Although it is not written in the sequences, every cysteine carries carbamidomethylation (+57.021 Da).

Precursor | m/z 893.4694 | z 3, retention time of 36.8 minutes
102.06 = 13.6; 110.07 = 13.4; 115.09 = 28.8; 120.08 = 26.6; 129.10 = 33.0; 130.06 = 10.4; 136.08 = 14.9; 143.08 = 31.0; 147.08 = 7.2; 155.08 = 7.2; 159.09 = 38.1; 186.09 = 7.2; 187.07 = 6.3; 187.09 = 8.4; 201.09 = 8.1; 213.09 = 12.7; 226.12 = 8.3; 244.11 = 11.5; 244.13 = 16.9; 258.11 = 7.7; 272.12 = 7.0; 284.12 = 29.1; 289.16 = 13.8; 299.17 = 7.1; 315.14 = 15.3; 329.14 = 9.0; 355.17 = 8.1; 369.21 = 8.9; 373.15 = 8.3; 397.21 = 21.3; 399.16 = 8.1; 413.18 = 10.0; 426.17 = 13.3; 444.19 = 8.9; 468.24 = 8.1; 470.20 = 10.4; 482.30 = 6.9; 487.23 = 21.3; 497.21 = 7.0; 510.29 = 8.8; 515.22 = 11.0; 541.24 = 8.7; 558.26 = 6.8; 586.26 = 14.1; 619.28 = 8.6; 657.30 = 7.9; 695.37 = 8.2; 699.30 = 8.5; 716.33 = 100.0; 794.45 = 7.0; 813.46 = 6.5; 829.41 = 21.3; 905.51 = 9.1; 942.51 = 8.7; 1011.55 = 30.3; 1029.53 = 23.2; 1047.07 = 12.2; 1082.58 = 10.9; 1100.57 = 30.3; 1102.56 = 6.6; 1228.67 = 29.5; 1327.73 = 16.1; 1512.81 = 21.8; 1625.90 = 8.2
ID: AAEGWAAPDALLGQVKASLLPGGSEGGR
Estimated confidence: high
Other possibilities: nothing close
Modifications: none | Monoisotopic mass: 2677.3824 Da | Precursor error: +1.5 ppm | Bond coverage: 18 of 27
Marked peaks: Imm-E at 102.06; a2 at 115.09; b2 at 143.08; PG internal at 155.08; Imm-W at 159.09; GQ internal at 186.09; EG internal at 187.07; AE internal at 201.09; PD internal at 213.09; GW internal at 244.11; a3 at 244.13; b3 at 272.12; y3 at 289.16; LGQ internal at 299.17; GWA internal at 315.14; b4 at 329.14; EGW internal at 373.15; PDAL internal at 397.21; AEGW internal at 444.19; y5-H2O at 487.23; b5-H2O at 497.21; PDALL internal at 510.29; b5 at 515.22; a6 at 558.26; b6 at 586.26; y7 at 619.28; b7 at 657.30; y8-NH3 at 699.30; y8 at 716.33; y17++ at 813.46; y9 at 829.41; y19++ at 905.51; y10 at 942.51; y21++ at 1011.55; y11 at 1029.53; y22++ at 1047.07; y23++ at 1082.58; y12 at 1100.57; y13 at 1228.67; y14 at 1327.73; y16 at 1512.81; y17 at 1625.90

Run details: The sample analysed here came from Homo sapiens. The sample: strain: EBV-transformed B-lymphoblastoid cell line; material: cells; medium: RPMI with 10% fetal calf serum; extract: HLA-DQ bound peptides, anti-DQ affinity purification and acid elution; method: nano-LC C18, Q Exactive data-dependent acquisition, positive mode. Precursors were fragmented using HCD.